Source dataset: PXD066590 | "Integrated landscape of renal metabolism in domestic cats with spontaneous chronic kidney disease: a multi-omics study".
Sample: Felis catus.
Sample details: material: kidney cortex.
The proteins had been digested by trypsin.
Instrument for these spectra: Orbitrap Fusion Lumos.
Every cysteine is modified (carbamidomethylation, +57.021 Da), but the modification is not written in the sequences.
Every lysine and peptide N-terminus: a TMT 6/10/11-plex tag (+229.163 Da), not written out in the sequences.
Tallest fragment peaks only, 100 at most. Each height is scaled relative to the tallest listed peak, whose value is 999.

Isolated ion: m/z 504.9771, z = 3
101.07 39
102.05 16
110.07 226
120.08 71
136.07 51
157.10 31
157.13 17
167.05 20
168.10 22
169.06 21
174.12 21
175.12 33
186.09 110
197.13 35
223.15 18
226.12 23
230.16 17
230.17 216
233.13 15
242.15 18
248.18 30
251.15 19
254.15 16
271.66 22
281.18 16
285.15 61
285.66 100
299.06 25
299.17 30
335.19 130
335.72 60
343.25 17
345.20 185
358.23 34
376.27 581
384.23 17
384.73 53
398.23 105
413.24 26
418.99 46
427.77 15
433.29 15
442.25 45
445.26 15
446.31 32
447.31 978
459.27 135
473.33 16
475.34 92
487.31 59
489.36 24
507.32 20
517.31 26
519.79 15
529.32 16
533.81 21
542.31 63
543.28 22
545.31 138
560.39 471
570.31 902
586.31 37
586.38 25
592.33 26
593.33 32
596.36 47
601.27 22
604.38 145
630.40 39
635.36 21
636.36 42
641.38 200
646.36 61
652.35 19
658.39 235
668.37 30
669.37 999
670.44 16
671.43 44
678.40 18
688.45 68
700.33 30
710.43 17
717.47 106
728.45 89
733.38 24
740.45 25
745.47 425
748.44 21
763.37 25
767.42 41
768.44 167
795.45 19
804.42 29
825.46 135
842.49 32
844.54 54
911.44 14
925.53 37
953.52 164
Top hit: DPQVVGQLAK
Reliability: 0.99
Elemental formula: C62[13C]8H119N15[15N]2O19; Calculated mass: 1511.9077 Da; Error: +1.2 ppm; From protein: Succinate--CoA ligase [ADP-forming] subunit beta, mitochondrial (SUCLG2, A0ABI7W6B3); Species: Felis catus
Peak assignments: imm Q at 101.07; int. VG at 157.10; int. GQ at 186.09; int. PQ at 226.12; tag ion at 230.17; int. QL at 242.15; int. VGQ at 285.15; int. GQL at 299.17; b1 at 345.20; y1 at 376.27; b2 at 442.25; y2 at 447.31; a3 at 542.31; y3 at 560.39; b3 at 570.31; a4 at 641.38; b4-NH3 at 652.35; b4 at 669.37; y4-H2O at 670.44; y4-NH3 at 671.43; y4 at 688.45; y5-NH3 at 728.45; y5 at 745.47; b5 at 768.44; b6 at 825.46; y6 at 844.54; a7 at 925.53; b7 at 953.52